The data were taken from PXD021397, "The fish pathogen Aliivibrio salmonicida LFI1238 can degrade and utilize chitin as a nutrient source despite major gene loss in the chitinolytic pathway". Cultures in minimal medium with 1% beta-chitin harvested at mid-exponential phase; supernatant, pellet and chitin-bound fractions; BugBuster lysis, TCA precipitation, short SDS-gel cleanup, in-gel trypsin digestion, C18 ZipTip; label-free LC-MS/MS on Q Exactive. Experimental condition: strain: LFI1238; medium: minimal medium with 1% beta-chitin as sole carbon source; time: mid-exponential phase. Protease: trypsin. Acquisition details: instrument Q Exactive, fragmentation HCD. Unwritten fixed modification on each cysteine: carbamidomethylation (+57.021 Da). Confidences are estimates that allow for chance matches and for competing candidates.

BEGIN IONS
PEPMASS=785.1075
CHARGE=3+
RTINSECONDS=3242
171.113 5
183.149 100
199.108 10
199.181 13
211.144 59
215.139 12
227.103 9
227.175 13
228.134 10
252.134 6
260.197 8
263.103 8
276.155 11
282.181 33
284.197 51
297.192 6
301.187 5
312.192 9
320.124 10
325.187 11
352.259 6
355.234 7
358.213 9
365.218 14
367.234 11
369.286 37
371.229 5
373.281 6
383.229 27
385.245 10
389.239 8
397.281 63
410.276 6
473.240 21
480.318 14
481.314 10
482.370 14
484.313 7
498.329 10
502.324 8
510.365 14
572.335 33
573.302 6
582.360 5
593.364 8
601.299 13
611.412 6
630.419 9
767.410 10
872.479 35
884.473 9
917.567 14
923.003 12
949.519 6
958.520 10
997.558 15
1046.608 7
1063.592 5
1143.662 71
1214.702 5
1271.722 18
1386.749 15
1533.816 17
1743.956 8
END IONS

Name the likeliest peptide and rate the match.
GGLPIATPIFDGAPESSIKELLK (near certain)

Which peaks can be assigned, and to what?
| m/z | ion |
|---|---|
| 260.197 | y2 +LK |
| 373.281 | y3 +L |
| 502.324 | y4 +E |
| 630.419 | y5 +K |
| 917.567 | y8 +SSI |
| 1046.608 | y9 +E |
| 1143.662 | y10 +P |
| 572.335 | y10 2+ |
| 1214.702 | y11 +A |
| 1271.722 | y12 +G |
| 1386.749 | y13 +D |
| 1533.816 | y14 +F |
| 767.410 | y14 2+ |
| 1743.956 | y16 +PI |
| 872.479 | y16 2+ |
| 923.003 | y17 2+ +T |
| 958.520 | y18 2+ +A |
| 1063.592 | y20 2+ +PI |
| 228.134 | b3 +GGL |
| 325.187 | b4 +P |
| 484.313 | y4-H2O |
| 949.519 | y18-H2O 2+ |
| 297.192 | a4 |
| 282.181 | int(PIA) |
| 312.192 | int(TPI) |
| 320.124 | int(FDG) |
| 358.213 | int(PIF) |
| 371.229 | int(IKE) |
| 383.229 | int(PIAT) |
| 473.240 | int(PIFD) |
| 593.364 | int(PIATPI) |
| 601.299 | int(PIFDGA) |

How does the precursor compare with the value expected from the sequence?
The error is +2.8 ppm, given a calculated m/z of 785.1053.